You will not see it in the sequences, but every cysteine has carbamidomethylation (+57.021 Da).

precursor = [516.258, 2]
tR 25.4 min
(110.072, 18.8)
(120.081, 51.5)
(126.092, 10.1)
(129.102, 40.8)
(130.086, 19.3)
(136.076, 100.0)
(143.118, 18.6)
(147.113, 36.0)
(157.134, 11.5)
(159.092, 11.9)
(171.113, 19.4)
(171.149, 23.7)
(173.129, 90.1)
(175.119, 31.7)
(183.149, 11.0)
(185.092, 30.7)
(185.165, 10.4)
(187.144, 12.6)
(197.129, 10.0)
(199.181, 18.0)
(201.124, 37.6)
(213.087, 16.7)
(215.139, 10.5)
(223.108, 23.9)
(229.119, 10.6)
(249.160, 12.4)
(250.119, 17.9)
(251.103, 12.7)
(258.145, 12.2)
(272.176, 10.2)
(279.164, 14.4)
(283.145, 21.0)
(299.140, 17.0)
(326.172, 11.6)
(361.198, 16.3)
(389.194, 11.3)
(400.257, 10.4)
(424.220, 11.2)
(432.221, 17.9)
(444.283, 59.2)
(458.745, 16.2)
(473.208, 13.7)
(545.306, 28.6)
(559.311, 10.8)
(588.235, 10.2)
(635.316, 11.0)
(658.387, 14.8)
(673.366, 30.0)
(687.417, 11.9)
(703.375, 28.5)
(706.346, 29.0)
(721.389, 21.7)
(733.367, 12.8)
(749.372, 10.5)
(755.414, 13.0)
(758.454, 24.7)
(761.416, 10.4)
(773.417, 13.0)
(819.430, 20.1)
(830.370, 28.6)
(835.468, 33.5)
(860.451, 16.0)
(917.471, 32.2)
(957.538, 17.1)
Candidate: DPLM(ox)DPSLK (confident, 99%)
Mods: oxidation on M4; Matched intensity: 23%; Bond coverage: 6 of 8; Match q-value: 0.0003; Measured neutral mass: 1030.501 Da; Order not fixed by the main ion series: P6-L8
Assigned peaks:
147.113	y1 +K
444.283	y4 +PSL
559.311	y5 +D
706.346	y6 +M(ox)
819.430	y7 +L
458.745	y8^2 +P
213.087	b2 +DP
326.172	b3 +L
473.208	b4 +M(ox)
588.235	b5 +D
129.102	y1-H2O
130.086	y1-NH3
185.092	a2

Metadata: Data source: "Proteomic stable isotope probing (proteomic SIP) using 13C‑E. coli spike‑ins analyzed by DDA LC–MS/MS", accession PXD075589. The sample: organism: mouse gut microbiome with Escherichia coli spike-in; material: feces peptides spiked with E. coli peptides; treatment: 13C-labeled E. coli peptide spike-in; dose: 2 atom% 13C. Proteolysis was carried out with trypsin. Acquisition details: instrument Orbitrap Fusion, fragmentation HCD.